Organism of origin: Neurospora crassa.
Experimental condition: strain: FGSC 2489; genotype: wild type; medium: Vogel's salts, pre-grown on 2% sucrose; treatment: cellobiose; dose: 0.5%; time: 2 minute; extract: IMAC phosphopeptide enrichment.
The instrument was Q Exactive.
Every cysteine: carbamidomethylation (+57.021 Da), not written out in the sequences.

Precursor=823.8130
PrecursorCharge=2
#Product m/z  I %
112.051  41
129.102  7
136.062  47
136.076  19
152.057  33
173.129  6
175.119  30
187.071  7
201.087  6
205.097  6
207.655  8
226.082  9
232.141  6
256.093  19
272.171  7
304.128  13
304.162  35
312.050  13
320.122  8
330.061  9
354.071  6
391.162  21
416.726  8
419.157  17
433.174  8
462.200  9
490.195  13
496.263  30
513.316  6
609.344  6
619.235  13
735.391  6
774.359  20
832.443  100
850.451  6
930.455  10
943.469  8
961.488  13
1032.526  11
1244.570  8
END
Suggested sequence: ADS[+79.9663]YAEPGS[+79.9663]LPSHR
Certainty: 0.99
Chemical formula: C63H97N19O29P2
Theoretical neutral mass: 1645.6175 Da
Precursor error: -3.7 ppm
Explained intensity: 47%
Observed mass: 1645.611 Da
Order not fixed by the main ion series: A1-D2, Y4-S9, P11-H13
Ion assignments:
136.08: imm Y
175.12: y1+
187.07: b2+
201.09: internal AE
256.09: b3-H3PO4+
354.07: b3+
416.73: y8-H3PO4++
419.16: b4-H3PO4+
490.20: b5-H3PO4+
496.26: y4+
609.34: y5+
619.24: b6-H3PO4+
735.39: y7-H3PO4+
832.44: y8-H3PO4+
961.49: y9-H3PO4+
1032.53: y10-H3PO4+